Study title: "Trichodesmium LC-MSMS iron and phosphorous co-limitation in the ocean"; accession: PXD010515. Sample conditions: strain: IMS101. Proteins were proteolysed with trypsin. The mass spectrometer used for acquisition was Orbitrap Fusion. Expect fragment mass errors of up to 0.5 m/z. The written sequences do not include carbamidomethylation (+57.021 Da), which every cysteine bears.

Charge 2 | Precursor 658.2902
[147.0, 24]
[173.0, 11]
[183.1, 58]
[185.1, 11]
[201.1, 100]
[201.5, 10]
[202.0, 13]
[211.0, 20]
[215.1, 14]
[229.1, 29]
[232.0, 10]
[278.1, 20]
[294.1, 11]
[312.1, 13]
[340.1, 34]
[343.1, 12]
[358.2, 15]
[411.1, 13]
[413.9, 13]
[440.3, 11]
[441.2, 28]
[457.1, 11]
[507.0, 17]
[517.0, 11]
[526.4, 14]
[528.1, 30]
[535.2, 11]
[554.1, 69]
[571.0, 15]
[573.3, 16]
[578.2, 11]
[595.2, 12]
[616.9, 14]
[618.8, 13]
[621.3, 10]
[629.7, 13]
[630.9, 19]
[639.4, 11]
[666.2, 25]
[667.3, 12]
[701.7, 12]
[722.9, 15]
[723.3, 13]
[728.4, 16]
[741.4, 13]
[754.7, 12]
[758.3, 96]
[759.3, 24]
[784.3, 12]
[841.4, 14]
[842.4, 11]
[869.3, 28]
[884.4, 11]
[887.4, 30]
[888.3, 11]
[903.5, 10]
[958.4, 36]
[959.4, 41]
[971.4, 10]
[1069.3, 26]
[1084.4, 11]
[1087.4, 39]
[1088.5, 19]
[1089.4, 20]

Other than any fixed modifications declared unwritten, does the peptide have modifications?
No, none.

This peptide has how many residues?
11 residues long.

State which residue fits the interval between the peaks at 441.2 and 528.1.
Subtraction gives 86.9, which matches the residue mass of serine (S) (87.0).

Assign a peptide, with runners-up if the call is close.
EVEAETESYMK
Confidence: 99%

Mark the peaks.
147.0 is y1, 201.1 is a2, 211.0 is b2-H2O, 229.1 is b2, 278.1 is y2, 340.1 is b3-H2O, 358.2 is b3, 411.1 is b4-H2O, 441.2 is y3, 528.1 is y4, 758.3 is y6, 759.3 is y6 13C, 869.3 is y7-H2O, 887.4 is y7, 888.3 is y7 13C, 958.4 is y8, 1087.4 is y9, 1088.5 is y9 13C

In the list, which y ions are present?
y1, y2, y3, y4, y6, y7, y8 and y9.